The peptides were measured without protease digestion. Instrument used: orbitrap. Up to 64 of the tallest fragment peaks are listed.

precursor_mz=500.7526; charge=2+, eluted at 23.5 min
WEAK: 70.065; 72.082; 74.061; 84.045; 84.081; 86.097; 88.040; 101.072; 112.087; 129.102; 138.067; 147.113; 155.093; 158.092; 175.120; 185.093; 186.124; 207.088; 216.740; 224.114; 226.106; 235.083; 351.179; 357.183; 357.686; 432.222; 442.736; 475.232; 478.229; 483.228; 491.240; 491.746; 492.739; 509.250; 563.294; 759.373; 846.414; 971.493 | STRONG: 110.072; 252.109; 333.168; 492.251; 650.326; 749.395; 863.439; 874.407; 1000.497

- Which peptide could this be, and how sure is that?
  HNVSAPYGR - 99%

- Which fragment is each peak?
  - P immonium, 70.065
- V immonium, 72.082
- H immonium, 110.072
- R-NH3 immonium, 112.087
- y1-NH3, 158.092
- y1, 175.120
- a2, 224.114
- b2-NH3, 235.083
- b2, 252.109
- b3-H2O, 333.168
- b3, 351.179
- y8++, 432.222
- y4-NH3, 475.232
- b5-H2O, 491.240
- p-H2O++, 491.746
- y4, 492.251
- b5, 509.250
- y5, 563.294
- y6, 650.326
- y7, 749.395
- y8-NH3, 846.414
- y8, 863.439
- p, 1000.497

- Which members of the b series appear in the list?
  b2, b3 and b5.

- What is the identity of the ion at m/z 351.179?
  The ion b3 gives the peak at m/z 351.179; it corresponds to the first 3 residues (HNV), charge 1+.